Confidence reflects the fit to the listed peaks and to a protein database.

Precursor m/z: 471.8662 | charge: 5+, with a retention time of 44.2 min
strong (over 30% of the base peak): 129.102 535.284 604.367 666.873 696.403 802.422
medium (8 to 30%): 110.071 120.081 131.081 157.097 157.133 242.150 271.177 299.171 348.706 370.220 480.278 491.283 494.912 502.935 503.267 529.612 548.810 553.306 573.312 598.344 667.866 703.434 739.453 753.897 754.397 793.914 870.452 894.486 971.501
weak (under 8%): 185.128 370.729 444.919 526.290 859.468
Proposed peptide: GVLGGALAIPC[Propionamide]HVHHLRPPPSR - 40%
Measured neutral mass: 2354.295 Da
Assignments: 110.07 is imm(H), 129.10 is a2, 157.10 is b2, 157.13 is int. AL-CO, 185.13 is int. AL, 242.15 is int. GAL, 299.17 is int. LGGA, 444.92 is y11 3+, 480.28 is y8 2+, 502.94 is y12 3+, 503.27 is y12 3+ M+1, 535.28 is y13 3+, 548.81 is y9 2+, 553.31 is y5, 598.34 is y10 2+, 666.87 is y11 2+, 753.90 is y12 2+, 754.40 is y12 2+ M+1, 793.91 is y13-NH3 2+, 802.42 is y13 2+, 894.49 is y15 2+

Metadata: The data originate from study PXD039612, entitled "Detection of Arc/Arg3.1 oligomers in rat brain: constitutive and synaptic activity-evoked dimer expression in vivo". The biological source of the sample is Rattus norvegicus. The protein sample was treated with trypsin for digestion. The mass spectrometer used was Orbitrap Exploris 480, with HCD as the fragmentation method.